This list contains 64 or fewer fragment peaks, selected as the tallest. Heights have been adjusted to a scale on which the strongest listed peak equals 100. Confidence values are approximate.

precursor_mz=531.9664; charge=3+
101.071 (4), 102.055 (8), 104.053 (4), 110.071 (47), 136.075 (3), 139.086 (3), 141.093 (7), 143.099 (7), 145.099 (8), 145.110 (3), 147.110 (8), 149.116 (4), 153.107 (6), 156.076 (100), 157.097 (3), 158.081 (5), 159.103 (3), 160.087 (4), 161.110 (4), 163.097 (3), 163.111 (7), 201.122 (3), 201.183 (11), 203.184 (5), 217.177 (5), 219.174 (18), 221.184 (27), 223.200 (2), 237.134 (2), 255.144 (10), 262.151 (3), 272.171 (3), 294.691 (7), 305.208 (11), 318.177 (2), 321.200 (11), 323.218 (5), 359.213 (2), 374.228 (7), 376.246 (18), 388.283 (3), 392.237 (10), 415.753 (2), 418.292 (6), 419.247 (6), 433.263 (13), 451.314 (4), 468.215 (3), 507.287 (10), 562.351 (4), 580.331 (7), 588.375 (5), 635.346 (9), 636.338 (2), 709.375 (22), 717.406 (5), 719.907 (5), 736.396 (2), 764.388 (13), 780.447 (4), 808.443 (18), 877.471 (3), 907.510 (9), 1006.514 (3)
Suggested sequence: (itraq8)-AMQELEK(itraq8)H [confident, 99%]
Molecular formula: C55[13C]14H116N18[15N]2O20S
Monoisotopic mass: 1592.8806 Da
Share of listed intensity explained: 44%
Backbone bonds with an ion: 7 of 7
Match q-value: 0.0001
Protein match: Putative eukaryotic translation initiation factor 4 gamma 1-like isoform X2 (C7M84_020126, A0A3R7PWX2)
Taxon: Penaeus vannamei
Cleavage: one end was not made by the enzyme
Order taken from the database: none
Peak annotations: 101.071 -> Q immonium, 102.055 -> E immonium, 104.053 -> M immonium, 110.071 -> H immonium, 156.076 -> y1, 294.691 -> y2(2+), 359.213 -> y3(2+), 376.246 -> b1, 415.753 -> y4(2+), 507.287 -> b2, 562.351 -> EK(itraq8) internal, 588.375 -> y2, 635.346 -> b3, 719.907 -> b7(2+), 736.396 -> a4, 764.388 -> b4, 877.471 -> b5, 1006.514 -> b6

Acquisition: The origin of the sample is Penaeus vannamei. Sample conditions: material: hepatopancreas; treatment: white spot syndrome virus infection; time: 12 h post infection. The proteins were cleaved with trypsin. The mass spectrometer used for acquisition was Q Exactive HF.